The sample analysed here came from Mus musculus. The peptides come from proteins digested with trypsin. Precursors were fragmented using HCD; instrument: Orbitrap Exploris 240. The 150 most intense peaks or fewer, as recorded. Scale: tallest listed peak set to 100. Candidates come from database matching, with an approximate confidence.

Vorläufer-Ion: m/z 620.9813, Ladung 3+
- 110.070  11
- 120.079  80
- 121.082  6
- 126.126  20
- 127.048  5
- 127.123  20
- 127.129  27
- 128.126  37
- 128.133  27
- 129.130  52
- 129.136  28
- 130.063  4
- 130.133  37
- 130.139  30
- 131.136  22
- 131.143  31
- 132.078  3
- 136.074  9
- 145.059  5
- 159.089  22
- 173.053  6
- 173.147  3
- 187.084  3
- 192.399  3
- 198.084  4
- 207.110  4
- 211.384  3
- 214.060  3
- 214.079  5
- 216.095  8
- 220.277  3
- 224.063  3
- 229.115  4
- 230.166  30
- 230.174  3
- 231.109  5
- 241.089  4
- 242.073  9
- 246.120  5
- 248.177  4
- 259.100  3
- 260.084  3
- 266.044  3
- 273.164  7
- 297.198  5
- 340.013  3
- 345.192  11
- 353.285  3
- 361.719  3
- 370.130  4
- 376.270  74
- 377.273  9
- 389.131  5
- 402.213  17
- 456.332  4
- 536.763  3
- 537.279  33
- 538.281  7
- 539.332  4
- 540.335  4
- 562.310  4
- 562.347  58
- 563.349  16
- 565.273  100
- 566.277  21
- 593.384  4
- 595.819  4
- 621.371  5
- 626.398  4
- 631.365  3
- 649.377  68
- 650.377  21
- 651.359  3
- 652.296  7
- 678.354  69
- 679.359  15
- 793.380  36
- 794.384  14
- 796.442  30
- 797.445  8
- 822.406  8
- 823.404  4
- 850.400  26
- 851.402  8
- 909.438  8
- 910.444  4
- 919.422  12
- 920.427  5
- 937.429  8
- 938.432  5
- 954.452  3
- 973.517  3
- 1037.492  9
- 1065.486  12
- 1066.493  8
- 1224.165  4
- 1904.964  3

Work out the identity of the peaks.
376.270: y1, 562.347: y2, 649.377: y3, 796.442: y4, 345.192: b1, 402.213: b2, 565.273: b3, 678.354: b4, 793.380: b5, 850.400: b6, 937.429: b7, 1065.486: b8, 273.164: y2-NH3++, 631.365: y3-H2O, 919.422: b7-H2O, 537.279: a3, 822.406: a6, 909.438: a7, 1037.492: a8, 127.048: GS-H2O internal, 145.059: GS internal, 173.053: N[Deamidated]G internal, 198.084: SQ-H2O internal, 216.095: SQ internal, 229.115: LN[Deamidated] internal, 242.073: N[Deamidated]GS-H2O internal, 260.084: N[Deamidated]GS internal, 120.079: imm F, 136.074: imm Y, 159.089: imm W, 230.166: tag ion, 126.126: tag reporter, 127.123: tag reporter, 127.129: tag reporter, 128.126: tag reporter, 128.133: tag reporter, 129.130: tag reporter, 129.136: tag reporter, 130.133: tag reporter, 130.139: tag reporter, 131.136: tag reporter, 131.143: tag reporter, 121.082: imm F isotope, 377.273: y1 isotope, 538.281: a3 isotope, 563.349: y2 isotope, 566.277: b3 isotope, 650.377: y3 isotope, 679.359: b4 isotope, 794.384: b5 isotope, 797.445: y4 isotope, 823.404: a6 isotope, 851.402: b6 isotope, 910.444: a7 isotope, 920.427: b7-H2O isotope, 938.432: b7 isotope, 1066.493: b8 isotope

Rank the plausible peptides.
1) [TMT6plex]-DGYLN[Deamidated]GSQFSWK[TMT6plex], probability 99%

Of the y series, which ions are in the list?
y1, y2, y3 and y4.

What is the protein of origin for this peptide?
Myelin transcription factor 1-like protein (Myt1l, P97500), residues 988 to 999.

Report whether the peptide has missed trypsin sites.
Zero.

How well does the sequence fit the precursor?
Error -12.8 ppm vs. calculated m/z 620.9893.